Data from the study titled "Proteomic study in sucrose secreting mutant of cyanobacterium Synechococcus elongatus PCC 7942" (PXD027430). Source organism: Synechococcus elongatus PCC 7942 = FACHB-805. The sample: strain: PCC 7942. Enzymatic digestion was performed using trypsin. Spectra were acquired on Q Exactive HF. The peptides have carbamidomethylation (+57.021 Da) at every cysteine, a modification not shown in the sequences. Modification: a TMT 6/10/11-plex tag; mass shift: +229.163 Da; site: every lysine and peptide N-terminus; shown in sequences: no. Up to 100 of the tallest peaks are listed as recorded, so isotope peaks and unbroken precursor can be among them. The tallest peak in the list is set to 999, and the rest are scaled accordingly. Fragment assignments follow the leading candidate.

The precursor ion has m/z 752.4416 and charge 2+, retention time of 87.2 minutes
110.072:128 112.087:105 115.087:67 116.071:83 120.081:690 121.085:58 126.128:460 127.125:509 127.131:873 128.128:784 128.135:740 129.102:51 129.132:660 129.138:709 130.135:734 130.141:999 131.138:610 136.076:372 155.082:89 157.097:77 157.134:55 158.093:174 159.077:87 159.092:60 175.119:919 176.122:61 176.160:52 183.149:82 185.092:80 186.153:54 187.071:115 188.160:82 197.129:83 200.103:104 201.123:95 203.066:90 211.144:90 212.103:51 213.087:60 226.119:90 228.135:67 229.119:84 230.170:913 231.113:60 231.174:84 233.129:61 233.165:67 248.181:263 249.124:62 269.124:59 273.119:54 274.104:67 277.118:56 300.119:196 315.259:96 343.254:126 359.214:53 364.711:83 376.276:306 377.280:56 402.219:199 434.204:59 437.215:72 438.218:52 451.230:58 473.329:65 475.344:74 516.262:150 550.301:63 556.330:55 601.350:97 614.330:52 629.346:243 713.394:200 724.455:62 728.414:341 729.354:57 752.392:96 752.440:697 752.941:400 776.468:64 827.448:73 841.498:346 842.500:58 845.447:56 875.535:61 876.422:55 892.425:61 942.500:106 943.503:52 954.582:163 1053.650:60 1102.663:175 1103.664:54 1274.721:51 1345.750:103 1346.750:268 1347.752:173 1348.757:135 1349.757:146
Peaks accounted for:
m/z 175.119: y1+ +R
m/z 451.230: y3+ +FE
m/z 550.301: y4+ +V
m/z 776.468: y6+ +LL
m/z 875.535: y7+ +V
m/z 1102.663: y9+ +NL
m/z 402.219: b2+ +GD
m/z 516.262: b3+ +N
m/z 629.346: b4+ +L
m/z 728.414: b5+ +V
m/z 841.498: b6+ +L
m/z 954.582: b7+ +L
m/z 1053.650: b8+ +V
m/z 158.093: y1-NH3+
m/z 434.204: y3-NH3+
m/z 601.350: a4+
m/z 752.440: precursor++
m/z 112.087: R-NH3 immonium
m/z 120.081: F immonium
m/z 230.170: cleaved tag
m/z 126.128: tag reporter
m/z 127.125: tag reporter
m/z 127.131: tag reporter
m/z 128.128: tag reporter
m/z 128.135: tag reporter
m/z 129.132: tag reporter
m/z 129.138: tag reporter
m/z 130.135: tag reporter
m/z 130.141: tag reporter
m/z 131.138: tag reporter
m/z 121.085: F immonium iso1
m/z 176.122: y1+ iso1
m/z 231.174: cleaved tag iso1
m/z 752.941: precursor++ iso1
m/z 842.500: b6+ iso1
m/z 1103.664: y9+ iso1
Plausible peptides:
#1 GDNLVLLVFER, very high, 99%
Modified residues: only the fixed ones
Mass error: +1.8 ppm
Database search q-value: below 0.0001
Precursor neutral mass: 1502.869 Da
Stretches of unproven order: G1-D2, F9-E10